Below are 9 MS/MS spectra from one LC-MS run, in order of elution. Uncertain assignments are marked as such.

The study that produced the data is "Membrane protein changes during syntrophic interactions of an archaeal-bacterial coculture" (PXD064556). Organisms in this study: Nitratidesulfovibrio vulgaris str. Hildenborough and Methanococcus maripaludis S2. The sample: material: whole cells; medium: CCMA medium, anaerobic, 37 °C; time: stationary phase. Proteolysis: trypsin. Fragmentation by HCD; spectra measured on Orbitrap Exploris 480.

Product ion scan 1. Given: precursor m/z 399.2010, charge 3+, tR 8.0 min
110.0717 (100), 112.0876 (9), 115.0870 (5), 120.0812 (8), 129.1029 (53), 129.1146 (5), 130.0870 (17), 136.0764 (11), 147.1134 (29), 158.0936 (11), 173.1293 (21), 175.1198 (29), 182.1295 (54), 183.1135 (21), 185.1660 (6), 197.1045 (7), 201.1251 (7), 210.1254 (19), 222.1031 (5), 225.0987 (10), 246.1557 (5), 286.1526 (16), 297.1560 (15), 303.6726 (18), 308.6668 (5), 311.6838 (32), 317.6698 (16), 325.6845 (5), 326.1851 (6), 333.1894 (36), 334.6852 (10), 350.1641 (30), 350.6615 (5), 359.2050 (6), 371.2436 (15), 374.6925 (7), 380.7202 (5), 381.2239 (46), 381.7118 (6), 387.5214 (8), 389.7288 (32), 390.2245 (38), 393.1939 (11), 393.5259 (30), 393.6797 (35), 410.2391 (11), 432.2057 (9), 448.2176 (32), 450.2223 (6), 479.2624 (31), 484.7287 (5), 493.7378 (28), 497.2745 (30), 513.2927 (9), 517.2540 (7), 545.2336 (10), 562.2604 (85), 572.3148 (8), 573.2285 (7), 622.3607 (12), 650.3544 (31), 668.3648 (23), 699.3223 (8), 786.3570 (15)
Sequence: QVS[Dehydrated]LSHNDSAR [moderate]
Measured neutral mass: 1194.581 Da
Assigned peaks:
110.0717 100 H immonium
112.0876 9 R-NH3 immonium
115.0870 5 unassigned
120.0812 8 unassigned
129.1029 53 unassigned
129.1146 5 R immonium
130.0870 17 unassigned
136.0764 11 unassigned
147.1134 29 unassigned
158.0936 11 y1-NH3
173.1293 21 int LS-CO
175.1198 29 y1
182.1295 54 unassigned
183.1135 21 int S[Dehydrated]L
185.1660 6 unassigned
197.1045 7 int SH-CO
201.1251 7 int LS
210.1254 19 b2-H2O
222.1031 5 unassigned
225.0987 10 int SH
246.1557 5 y2
286.1526 16 unassigned
297.1560 15 b3
303.6726 18 unassigned
308.6668 5 b6-H2O^2
311.6838 32 unassigned
317.6698 16 b6^2
325.6845 5 unassigned
326.1851 6 unassigned
333.1894 36 y3
334.6852 10 unassigned
350.1641 30 y6^2
350.6615 5 unassigned
359.2050 6 unassigned
371.2436 15 unassigned
374.6925 7 b7^2
380.7202 5 unassigned
381.2239 46 unassigned
381.7118 6 unassigned
387.5214 8 unassigned
389.7288 32 unassigned
390.2245 38 unassigned
393.1939 11 p-H2O^3
393.5259 30 p-NH3^3
393.6797 35 y7^2
410.2391 11 b4
432.2057 9 b8^2
448.2176 32 y4
450.2223 6 y8^2
479.2624 31 b5-H2O
484.7287 5 y9^2
493.7378 28 unassigned
497.2745 30 b5
513.2927 9 unassigned
517.2540 7 unassigned
545.2336 10 y5-NH3
562.2604 85 y5
572.3148 8 unassigned
573.2285 7 unassigned
622.3607 12 unassigned
650.3544 31 unassigned
668.3648 23 unassigned
699.3223 8 y6
786.3570 15 y7

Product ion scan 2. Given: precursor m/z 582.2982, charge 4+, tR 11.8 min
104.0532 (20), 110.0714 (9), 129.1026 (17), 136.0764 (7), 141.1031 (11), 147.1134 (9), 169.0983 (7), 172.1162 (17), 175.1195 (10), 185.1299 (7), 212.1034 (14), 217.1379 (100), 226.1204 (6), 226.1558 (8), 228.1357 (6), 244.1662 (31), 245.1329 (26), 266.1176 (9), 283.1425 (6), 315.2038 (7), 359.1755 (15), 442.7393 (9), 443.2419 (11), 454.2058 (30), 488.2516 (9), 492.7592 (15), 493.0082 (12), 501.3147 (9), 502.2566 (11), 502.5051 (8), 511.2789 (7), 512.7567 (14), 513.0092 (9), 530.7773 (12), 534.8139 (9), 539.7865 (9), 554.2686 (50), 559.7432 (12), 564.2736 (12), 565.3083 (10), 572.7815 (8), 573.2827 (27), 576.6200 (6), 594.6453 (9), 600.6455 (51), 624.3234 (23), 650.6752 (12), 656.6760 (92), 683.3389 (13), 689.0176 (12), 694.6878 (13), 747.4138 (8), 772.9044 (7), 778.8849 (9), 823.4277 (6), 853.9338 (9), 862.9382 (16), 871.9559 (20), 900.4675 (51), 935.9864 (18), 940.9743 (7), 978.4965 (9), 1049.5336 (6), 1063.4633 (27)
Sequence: MINPAGPTHGH[Oxidation]EIRPSDGKAPK [very low]; MINPAGPTH[Oxidation]GHEIRPSDGKAPK [very low]
Measured neutral mass: 2325.164 Da
Assigned peaks under the best match:
104.0532 20 M immonium
110.0714 9 H immonium
129.1026 17 y1-H2O
136.0764 7 unassigned
141.1031 11 int PA-CO
147.1134 9 y1
169.0983 7 int PA
172.1162 17 unassigned
175.1195 10 unassigned
185.1299 7 unassigned
212.1034 14 int NP
217.1379 100 a2
226.1204 6 int PAG
226.1558 8 y2-H2O
228.1357 6 int IN
244.1662 31 y2
245.1329 26 b2
266.1176 9 unassigned
283.1425 6 int NPA
315.2038 7 y3
359.1755 15 b3
442.7393 9 unassigned
443.2419 11 unassigned
454.2058 30 unassigned
488.2516 9 unassigned
492.7592 15 y19^4
493.0082 12 y19^4 isotope
501.3147 9 unassigned
502.2566 11 unassigned
502.5051 8 unassigned
511.2789 7 unassigned
512.7567 14 unassigned
513.0092 9 unassigned
530.7773 12 unassigned
534.8139 9 y10^2
539.7865 9 unassigned
554.2686 50 unassigned
559.7432 12 unassigned
564.2736 12 unassigned
565.3083 10 unassigned
572.7815 8 unassigned
573.2827 27 unassigned
576.6200 6 unassigned
594.6453 9 unassigned
600.6455 51 y17^3
624.3234 23 y18^3
650.6752 12 unassigned
656.6760 92 y19^3
683.3389 13 unassigned
689.0176 12 unassigned
694.6878 13 y20^3
747.4138 8 unassigned
772.9044 7 y14^2
778.8849 9 unassigned
823.4277 6 y15^2
853.9338 9 unassigned
862.9382 16 unassigned
871.9559 20 y16^2
900.4675 51 y17^2
935.9864 18 y18^2
940.9743 7 unassigned
978.4965 9 unassigned
1049.5336 6 unassigned
1063.4633 27 unassigned

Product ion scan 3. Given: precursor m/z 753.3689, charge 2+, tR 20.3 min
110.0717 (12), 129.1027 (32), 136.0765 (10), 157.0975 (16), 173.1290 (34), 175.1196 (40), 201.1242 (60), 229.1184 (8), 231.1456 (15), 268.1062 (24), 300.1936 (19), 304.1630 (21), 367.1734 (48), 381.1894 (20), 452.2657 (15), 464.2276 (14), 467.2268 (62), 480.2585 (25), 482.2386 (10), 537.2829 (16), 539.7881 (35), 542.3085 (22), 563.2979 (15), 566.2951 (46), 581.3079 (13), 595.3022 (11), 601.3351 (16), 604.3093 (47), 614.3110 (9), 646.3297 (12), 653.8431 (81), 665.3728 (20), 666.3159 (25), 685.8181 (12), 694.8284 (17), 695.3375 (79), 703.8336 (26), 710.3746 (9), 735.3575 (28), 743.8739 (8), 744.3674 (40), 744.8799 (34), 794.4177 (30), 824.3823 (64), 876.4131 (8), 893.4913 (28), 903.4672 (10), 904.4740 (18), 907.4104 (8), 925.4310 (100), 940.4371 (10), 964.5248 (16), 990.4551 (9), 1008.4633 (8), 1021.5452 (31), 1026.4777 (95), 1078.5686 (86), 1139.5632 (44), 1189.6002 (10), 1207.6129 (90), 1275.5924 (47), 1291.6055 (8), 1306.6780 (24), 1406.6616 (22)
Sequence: VGGH[Oxidation]LTTEEVYER [moderate]
Measured neutral mass: 1504.723 Da
Assigned peaks:
110.0717 12 H immonium
129.1027 32 a2
136.0765 10 Y immonium
157.0975 16 b2
173.1290 34 unassigned
175.1196 40 y1
201.1242 60 int EV-CO
229.1184 8 int EV
231.1456 15 unassigned
268.1062 24 int GGH[Oxidation]
300.1936 19 unassigned
304.1630 21 y2
367.1734 48 b4
381.1894 20 int GGH[Oxidation]L
452.2657 15 a5
464.2276 14 unassigned
467.2268 62 y3
480.2585 25 b5
482.2386 10 unassigned
537.2829 16 unassigned
539.7881 35 unassigned
542.3085 22 unassigned
563.2979 15 b6-H2O
566.2951 46 y4
581.3079 13 b6
595.3022 11 unassigned
601.3351 16 unassigned
604.3093 47 unassigned
614.3110 9 unassigned
646.3297 12 unassigned
653.8431 81 unassigned
665.3728 20 unassigned
666.3159 25 b12^2
685.8181 12 unassigned
694.8284 17 y12-H2O^2
695.3375 79 y5
703.8336 26 y12^2
710.3746 9 unassigned
735.3575 28 unassigned
743.8739 8 unassigned
744.3674 40 p-H2O^2
744.8799 34 unassigned
794.4177 30 unassigned
824.3823 64 y6
876.4131 8 unassigned
893.4913 28 unassigned
903.4672 10 unassigned
904.4740 18 unassigned
907.4104 8 unassigned
925.4310 100 y7
940.4371 10 b9
964.5248 16 unassigned
990.4551 9 unassigned
1008.4633 8 y8-H2O
1021.5452 31 unassigned
1026.4777 95 y8
1078.5686 86 unassigned
1139.5632 44 y9
1189.6002 10 unassigned
1207.6129 90 unassigned
1275.5924 47 y10-NH3
1291.6055 8 unassigned
1306.6780 24 unassigned
1406.6616 22 y12

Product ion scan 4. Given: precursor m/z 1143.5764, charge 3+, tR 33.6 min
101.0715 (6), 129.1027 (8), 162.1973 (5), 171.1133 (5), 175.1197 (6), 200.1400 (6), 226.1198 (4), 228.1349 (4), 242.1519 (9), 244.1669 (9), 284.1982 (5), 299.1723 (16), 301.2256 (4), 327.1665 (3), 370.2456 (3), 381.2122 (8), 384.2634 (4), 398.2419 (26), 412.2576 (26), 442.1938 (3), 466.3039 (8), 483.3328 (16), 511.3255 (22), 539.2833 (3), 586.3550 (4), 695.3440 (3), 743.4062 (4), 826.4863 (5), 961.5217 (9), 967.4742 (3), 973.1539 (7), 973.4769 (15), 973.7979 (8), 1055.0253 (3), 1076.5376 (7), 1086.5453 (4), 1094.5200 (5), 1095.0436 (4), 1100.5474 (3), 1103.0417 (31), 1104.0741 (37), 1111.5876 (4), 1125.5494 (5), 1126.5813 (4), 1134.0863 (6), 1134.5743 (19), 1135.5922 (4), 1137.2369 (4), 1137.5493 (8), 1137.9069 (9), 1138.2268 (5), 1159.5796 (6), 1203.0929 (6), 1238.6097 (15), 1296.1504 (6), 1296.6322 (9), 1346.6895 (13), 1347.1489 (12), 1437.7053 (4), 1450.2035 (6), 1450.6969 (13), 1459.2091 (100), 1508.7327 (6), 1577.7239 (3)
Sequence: IGLQVPQTDASLPPQFYLHMDDANGSTTVRR isolated at M+1 [high]
Formula: C149H235N43O48S
Calculated monoisotopic mass: 3426.6990 Da
Measured neutral mass: 3427.707 Da (M+1 peak)
Assigned peaks:
101.0715 6 Q immonium
129.1027 8 unassigned
162.1973 5 unassigned
171.1133 5 b2
175.1197 6 y1
200.1400 6 int QV-CO
226.1198 4 int PQ
228.1349 4 int QV
242.1519 9 int LQ
244.1669 9 unassigned
284.1982 5 b3
299.1723 16 int GLQ
301.2256 4 unassigned
327.1665 3 int PQT
370.2456 3 unassigned
381.2122 8 unassigned
384.2634 4 a4
398.2419 26 int GLQV
412.2576 26 b4
442.1938 3 int PQTD
466.3039 8 unassigned
483.3328 16 a5
511.3255 22 b5
539.2833 3 unassigned
586.3550 4 unassigned
695.3440 3 unassigned
743.4062 4 unassigned
826.4863 5 unassigned
961.5217 9 y9
967.4742 3 unassigned
973.1539 7 unassigned
973.4769 15 unassigned
973.7979 8 unassigned
1055.0253 3 unassigned
1076.5376 7 unassigned
1086.5453 4 y29^3
1094.5200 5 y19-NH3^2
1095.0436 4 unassigned
1100.5474 3 unassigned
1103.0417 31 y19^2
1104.0741 37 unassigned
1111.5876 4 unassigned
1125.5494 5 unassigned
1126.5813 4 unassigned
1134.0863 6 unassigned
1134.5743 19 unassigned
1135.5922 4 unassigned
1137.2369 4 p-H2O^3
1137.5493 8 unassigned
1137.9069 9 unassigned
1138.2268 5 unassigned
1159.5796 6 y20^2
1203.0929 6 y21^2
1238.6097 15 y22^2
1296.1504 6 unassigned
1296.6322 9 unassigned
1346.6895 13 unassigned
1347.1489 12 unassigned
1437.7053 4 unassigned
1450.2035 6 y26-H2O^2
1450.6969 13 y26-NH3^2
1459.2091 100 y26^2
1508.7327 6 y27^2
1577.7239 3 unassigned

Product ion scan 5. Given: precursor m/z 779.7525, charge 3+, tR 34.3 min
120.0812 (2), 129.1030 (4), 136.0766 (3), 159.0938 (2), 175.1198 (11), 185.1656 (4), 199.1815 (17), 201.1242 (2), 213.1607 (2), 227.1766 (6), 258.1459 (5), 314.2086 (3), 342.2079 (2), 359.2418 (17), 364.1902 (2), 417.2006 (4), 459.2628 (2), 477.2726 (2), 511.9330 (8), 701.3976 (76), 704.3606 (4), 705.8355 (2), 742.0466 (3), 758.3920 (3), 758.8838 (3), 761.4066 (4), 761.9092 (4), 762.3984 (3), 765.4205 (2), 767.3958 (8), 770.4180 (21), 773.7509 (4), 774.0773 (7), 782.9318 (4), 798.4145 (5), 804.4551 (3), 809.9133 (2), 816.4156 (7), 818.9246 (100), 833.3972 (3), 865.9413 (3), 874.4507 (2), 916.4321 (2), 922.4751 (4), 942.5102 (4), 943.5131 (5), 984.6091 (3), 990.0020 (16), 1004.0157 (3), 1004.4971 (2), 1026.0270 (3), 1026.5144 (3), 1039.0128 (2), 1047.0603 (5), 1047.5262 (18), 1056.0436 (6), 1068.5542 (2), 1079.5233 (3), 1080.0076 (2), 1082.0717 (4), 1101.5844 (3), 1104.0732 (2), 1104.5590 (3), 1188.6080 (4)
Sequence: IISYLVDEFRREN[Deamidated]GGIDLAR [very high]
Formula: C103H165N29O33
Calculated monoisotopic mass: 2336.2125 Da
Mass error: +9.9 ppm
Measured neutral mass: 2336.236 Da
Assigned peaks:
120.0812 2 F immonium
129.1030 4 unassigned
136.0766 3 Y immonium
159.0938 2 unassigned
175.1198 11 y1
185.1656 4 int LV-CO
199.1815 17 a2
201.1242 2 int IS
213.1607 2 int LV
227.1766 6 b2
258.1459 5 unassigned
314.2086 3 b3
342.2079 2 unassigned
359.2418 17 y3
364.1902 2 int ISY
417.2006 4 unassigned
459.2628 2 b4-H2O
477.2726 2 b4
511.9330 8 unassigned
701.3976 76 y7
704.3606 4 y18^3
705.8355 2 unassigned
742.0466 3 unassigned
758.3920 3 y13-H2O^2
758.8838 3 y13-NH3^2
761.4066 4 b12^2
761.9092 4 b12^2 isotope
762.3984 3 unassigned
765.4205 2 unassigned
767.3958 8 y13^2
770.4180 21 unassigned
773.7509 4 p-H2O^3
774.0773 7 p-NH3^3
782.9318 4 unassigned
798.4145 5 y8-H2O
804.4551 3 b7
809.9133 2 b13-H2O^2
816.4156 7 unassigned
818.9246 100 b13^2
833.3972 3 unassigned
865.9413 3 unassigned
874.4507 2 y15^2
916.4321 2 unassigned
922.4751 4 y16-NH3^2
942.5102 4 unassigned
943.5131 5 unassigned
984.6091 3 unassigned
990.0020 16 b17^2
1004.0157 3 unassigned
1004.4971 2 unassigned
1026.0270 3 unassigned
1026.5144 3 unassigned
1039.0128 2 unassigned
1047.0603 5 unassigned
1047.5262 18 y18-NH3^2
1056.0436 6 y18^2
1068.5542 2 unassigned
1079.5233 3 unassigned
1080.0076 2 unassigned
1082.0717 4 b19^2
1101.5844 3 unassigned
1104.0732 2 y19-NH3^2
1104.5590 3 unassigned
1188.6080 4 unassigned

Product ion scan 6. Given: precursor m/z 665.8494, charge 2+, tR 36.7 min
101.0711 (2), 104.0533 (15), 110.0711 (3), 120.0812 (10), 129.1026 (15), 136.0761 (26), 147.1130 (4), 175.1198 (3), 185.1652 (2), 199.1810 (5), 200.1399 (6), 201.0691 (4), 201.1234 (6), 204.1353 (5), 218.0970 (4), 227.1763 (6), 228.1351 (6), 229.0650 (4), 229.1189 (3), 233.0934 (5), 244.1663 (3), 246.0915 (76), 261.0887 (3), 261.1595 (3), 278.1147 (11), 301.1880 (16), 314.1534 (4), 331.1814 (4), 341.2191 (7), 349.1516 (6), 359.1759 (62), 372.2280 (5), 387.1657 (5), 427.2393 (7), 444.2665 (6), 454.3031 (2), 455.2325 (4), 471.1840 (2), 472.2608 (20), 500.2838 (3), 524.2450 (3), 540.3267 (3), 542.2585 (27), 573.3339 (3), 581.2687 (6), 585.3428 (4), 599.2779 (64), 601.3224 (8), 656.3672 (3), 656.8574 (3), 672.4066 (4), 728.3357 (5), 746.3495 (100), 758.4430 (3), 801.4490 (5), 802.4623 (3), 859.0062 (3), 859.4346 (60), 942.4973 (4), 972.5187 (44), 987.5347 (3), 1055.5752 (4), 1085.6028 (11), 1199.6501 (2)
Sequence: MNILIFGPN[Ammonia-loss]GSGK [moderate]
Measured neutral mass: 1329.684 Da
Assigned peaks:
101.0711 2 unassigned
104.0533 15 M immonium
110.0711 3 unassigned
120.0812 10 F immonium
129.1026 15 y1-H2O
136.0761 26 unassigned
147.1130 4 y1
175.1198 3 unassigned
185.1652 2 unassigned
199.1810 5 int IL-CO
200.1399 6 int NI-CO
201.0691 4 unassigned
201.1234 6 unassigned
204.1353 5 y2
218.0970 4 a2
227.1763 6 int IL
228.1351 6 int NI
229.0650 4 b2-NH3
229.1189 3 unassigned
233.0934 5 unassigned
244.1663 3 unassigned
246.0915 76 b2
261.0887 3 unassigned
261.1595 3 int IF
278.1147 11 unassigned
301.1880 16 unassigned
314.1534 4 unassigned
331.1814 4 a3
341.2191 7 int NIL
349.1516 6 unassigned
359.1759 62 b3
372.2280 5 unassigned
387.1657 5 unassigned
427.2393 7 unassigned
444.2665 6 a4
454.3031 2 int NILI
455.2325 4 b4-NH3
471.1840 2 unassigned
472.2608 20 b4
500.2838 3 unassigned
524.2450 3 y6-H2O
540.3267 3 unassigned
542.2585 27 y6
573.3339 3 unassigned
581.2687 6 y7-H2O
585.3428 4 b5
599.2779 64 y7
601.3224 8 unassigned
656.3672 3 unassigned
656.8574 3 unassigned
672.4066 4 unassigned
728.3357 5 y8-H2O
746.3495 100 y8
758.4430 3 unassigned
801.4490 5 unassigned
802.4623 3 unassigned
859.0062 3 unassigned
859.4346 60 y9
942.4973 4 unassigned
972.5187 44 y10
987.5347 3 unassigned
1055.5752 4 unassigned
1085.6028 11 y11
1199.6501 2 y12

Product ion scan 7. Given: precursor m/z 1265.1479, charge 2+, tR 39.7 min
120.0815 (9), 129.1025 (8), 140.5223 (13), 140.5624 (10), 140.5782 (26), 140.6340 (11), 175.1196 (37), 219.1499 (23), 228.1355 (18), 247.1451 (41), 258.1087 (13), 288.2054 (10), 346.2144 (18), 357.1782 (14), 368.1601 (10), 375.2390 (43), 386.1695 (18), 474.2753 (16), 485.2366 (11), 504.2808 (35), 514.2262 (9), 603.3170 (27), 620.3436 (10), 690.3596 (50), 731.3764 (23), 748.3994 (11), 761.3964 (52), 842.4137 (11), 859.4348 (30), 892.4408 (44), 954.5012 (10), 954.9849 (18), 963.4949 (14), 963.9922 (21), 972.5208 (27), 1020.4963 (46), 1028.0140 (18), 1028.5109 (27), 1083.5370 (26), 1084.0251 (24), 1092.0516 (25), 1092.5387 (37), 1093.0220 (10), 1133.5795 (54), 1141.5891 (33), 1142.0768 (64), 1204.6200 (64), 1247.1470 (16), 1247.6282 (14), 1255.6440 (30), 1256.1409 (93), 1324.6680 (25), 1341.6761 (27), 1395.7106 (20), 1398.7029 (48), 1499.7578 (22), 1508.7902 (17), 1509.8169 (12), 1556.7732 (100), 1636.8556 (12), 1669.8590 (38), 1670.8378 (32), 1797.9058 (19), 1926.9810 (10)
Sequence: FVVQEQQLGTGHALQMAWESLR isolated at M+1 [very high]
Formula: C112H174N32O33S
Calculated monoisotopic mass: 2527.2642 Da
Measured neutral mass: 2528.281 Da (M+1 peak)
Assigned peaks:
120.0815 9 F immonium
129.1025 8 unassigned
140.5223 13 unassigned
140.5624 10 unassigned
140.5782 26 unassigned
140.6340 11 unassigned
175.1196 37 y1
219.1499 23 a2
228.1355 18 int VQ
247.1451 41 b2
258.1087 13 int QE
288.2054 10 y2
346.2144 18 b3
357.1782 14 int VQE
368.1601 10 int QEQ-H2O
375.2390 43 y3
386.1695 18 int QEQ
474.2753 16 b4
485.2366 11 int VQEQ
504.2808 35 y4
514.2262 9 int QEQQ
603.3170 27 b5
620.3436 10 unassigned
690.3596 50 y5
731.3764 23 b6
748.3994 11 unassigned
761.3964 52 y6
842.4137 11 b7-NH3
859.4348 30 b7
892.4408 44 y7
954.5012 10 b8-H2O
954.9849 18 y17-NH3^2
963.4949 14 y17^2
963.9922 21 y17^2 isotope
972.5208 27 b8
1020.4963 46 y8
1028.0140 18 y18^2
1028.5109 27 y18^2 isotope
1083.5370 26 y19-NH3^2
1084.0251 24 unassigned
1092.0516 25 y19^2
1092.5387 37 unassigned
1093.0220 10 unassigned
1133.5795 54 y9
1141.5891 33 y20^2
1142.0768 64 unassigned
1204.6200 64 y10
1247.1470 16 unassigned
1247.6282 14 unassigned
1255.6440 30 p-H2O^2
1256.1409 93 p-NH3^2
1324.6680 25 b12
1341.6761 27 y11
1395.7106 20 b13
1398.7029 48 y12
1499.7578 22 y13
1508.7902 17 b14
1509.8169 12 unassigned
1556.7732 100 y14
1636.8556 12 b15
1669.8590 38 y15
1670.8378 32 unassigned
1797.9058 19 y16
1926.9810 10 unassigned

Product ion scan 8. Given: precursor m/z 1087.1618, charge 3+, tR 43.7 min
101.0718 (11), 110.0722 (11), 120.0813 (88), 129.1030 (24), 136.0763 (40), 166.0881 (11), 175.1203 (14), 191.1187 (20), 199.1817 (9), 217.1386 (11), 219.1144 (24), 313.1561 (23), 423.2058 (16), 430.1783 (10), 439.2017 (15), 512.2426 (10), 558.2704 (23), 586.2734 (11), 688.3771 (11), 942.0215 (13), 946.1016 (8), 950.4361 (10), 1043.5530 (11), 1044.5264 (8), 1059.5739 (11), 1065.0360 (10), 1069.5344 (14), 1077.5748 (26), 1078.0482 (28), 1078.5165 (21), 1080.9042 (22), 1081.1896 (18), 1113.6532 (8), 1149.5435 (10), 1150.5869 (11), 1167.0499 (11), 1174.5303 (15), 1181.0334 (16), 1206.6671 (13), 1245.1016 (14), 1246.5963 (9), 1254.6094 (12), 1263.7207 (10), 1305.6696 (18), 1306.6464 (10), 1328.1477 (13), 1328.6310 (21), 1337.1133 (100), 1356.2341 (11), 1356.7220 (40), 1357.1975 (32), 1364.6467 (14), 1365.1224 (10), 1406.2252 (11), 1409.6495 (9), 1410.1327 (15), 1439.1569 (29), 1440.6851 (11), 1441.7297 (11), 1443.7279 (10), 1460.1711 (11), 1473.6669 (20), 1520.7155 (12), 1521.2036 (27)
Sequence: FAYGFPLDEGRDGEQHSGRFEFSMGQFF isolated at M+1 [high]
Formula: C149H200N38O44S
Calculated monoisotopic mass: 3257.4301 Da
Measured neutral mass: 3258.464 Da (M+1 peak)
Assigned peaks:
101.0718 11 Q immonium
110.0722 11 H immonium
120.0813 88 F immonium
129.1030 24 unassigned
136.0763 40 Y immonium
166.0881 11 y1
175.1203 14 unassigned
191.1187 20 a2
199.1817 9 unassigned
217.1386 11 unassigned
219.1144 24 b2
313.1561 23 y2
423.2058 16 y3-H2O
430.1783 10 unassigned
439.2017 15 b4
512.2426 10 int PLDEG
558.2704 23 unassigned
586.2734 11 b5
688.3771 11 unassigned
942.0215 13 unassigned
946.1016 8 unassigned
950.4361 10 unassigned
1043.5530 11 unassigned
1044.5264 8 unassigned
1059.5739 11 unassigned
1065.0360 10 unassigned
1069.5344 14 unassigned
1077.5748 26 unassigned
1078.0482 28 unassigned
1078.5165 21 unassigned
1080.9042 22 unassigned
1081.1896 18 unassigned
1113.6532 8 unassigned
1149.5435 10 unassigned
1150.5869 11 unassigned
1167.0499 11 unassigned
1174.5303 15 y20^2
1181.0334 16 unassigned
1206.6671 13 unassigned
1245.1016 14 unassigned
1246.5963 9 unassigned
1254.6094 12 unassigned
1263.7207 10 unassigned
1305.6696 18 unassigned
1306.6464 10 unassigned
1328.1477 13 unassigned
1328.6310 21 unassigned
1337.1133 100 y23^2
1356.2341 11 unassigned
1356.7220 40 unassigned
1357.1975 32 unassigned
1364.6467 14 unassigned
1365.1224 10 unassigned
1406.2252 11 unassigned
1409.6495 9 b25^2
1410.1327 15 unassigned
1439.1569 29 y25^2
1440.6851 11 unassigned
1441.7297 11 unassigned
1443.7279 10 unassigned
1460.1711 11 unassigned
1473.6669 20 b26^2
1520.7155 12 y26^2
1521.2036 27 unassigned

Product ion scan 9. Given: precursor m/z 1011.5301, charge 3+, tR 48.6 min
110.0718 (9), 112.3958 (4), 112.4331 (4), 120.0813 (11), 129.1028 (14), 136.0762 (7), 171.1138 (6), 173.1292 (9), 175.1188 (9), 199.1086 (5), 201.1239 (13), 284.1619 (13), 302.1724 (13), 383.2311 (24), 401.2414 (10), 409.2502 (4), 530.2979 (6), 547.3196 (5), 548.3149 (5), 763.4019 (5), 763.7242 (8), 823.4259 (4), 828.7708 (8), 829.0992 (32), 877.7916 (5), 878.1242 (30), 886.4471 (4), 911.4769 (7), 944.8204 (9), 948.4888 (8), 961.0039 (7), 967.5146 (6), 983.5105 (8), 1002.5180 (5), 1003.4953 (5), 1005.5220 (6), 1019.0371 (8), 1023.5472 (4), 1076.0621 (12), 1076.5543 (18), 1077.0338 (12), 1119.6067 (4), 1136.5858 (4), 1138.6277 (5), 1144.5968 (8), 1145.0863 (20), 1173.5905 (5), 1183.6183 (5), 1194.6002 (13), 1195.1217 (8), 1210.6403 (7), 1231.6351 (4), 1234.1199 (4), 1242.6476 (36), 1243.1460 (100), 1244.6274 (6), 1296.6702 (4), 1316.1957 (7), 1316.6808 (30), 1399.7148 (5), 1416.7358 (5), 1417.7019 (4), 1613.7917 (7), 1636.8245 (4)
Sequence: SITVFPVHN[Deamidated]AAGEVVMVAEYVRDVTATR [moderate]
Measured neutral mass: 3031.568 Da
Assigned peaks:
110.0718 9 H immonium
112.3958 4 unassigned
112.4331 4 unassigned
120.0813 11 F immonium
129.1028 14 unassigned
136.0762 7 Y immonium
171.1138 6 int VA
173.1292 9 a2
175.1188 9 y1
199.1086 5 unassigned
201.1239 13 b2
284.1619 13 b3-H2O
302.1724 13 b3
383.2311 24 b4-H2O
401.2414 10 b4
409.2502 4 unassigned
530.2979 6 b5-H2O
547.3196 5 y5
548.3149 5 b5
763.4019 5 unassigned
763.7242 8 unassigned
823.4259 4 unassigned
828.7708 8 unassigned
829.0992 32 unassigned
877.7916 5 unassigned
878.1242 30 unassigned
886.4471 4 unassigned
911.4769 7 unassigned
944.8204 9 y26^3
948.4888 8 unassigned
961.0039 7 unassigned
967.5146 6 unassigned
983.5105 8 y18^2
1002.5180 5 unassigned
1003.4953 5 unassigned
1005.5220 6 p-H2O^3
1019.0371 8 y19^2
1023.5472 4 unassigned
1076.0621 12 unassigned
1076.5543 18 y20^2
1077.0338 12 unassigned
1119.6067 4 unassigned
1136.5858 4 y21-NH3^2
1138.6277 5 unassigned
1144.5968 8 unassigned
1145.0863 20 y21^2
1173.5905 5 unassigned
1183.6183 5 unassigned
1194.6002 13 y22^2
1195.1217 8 unassigned
1210.6403 7 unassigned
1231.6351 4 unassigned
1234.1199 4 y23-H2O^2
1242.6476 36 unassigned
1243.1460 100 y23^2
1244.6274 6 unassigned
1296.6702 4 unassigned
1316.1957 7 unassigned
1316.6808 30 y24^2
1399.7148 5 unassigned
1416.7358 5 y26^2
1417.7019 4 unassigned
1613.7917 7 unassigned
1636.8245 4 b16-NH3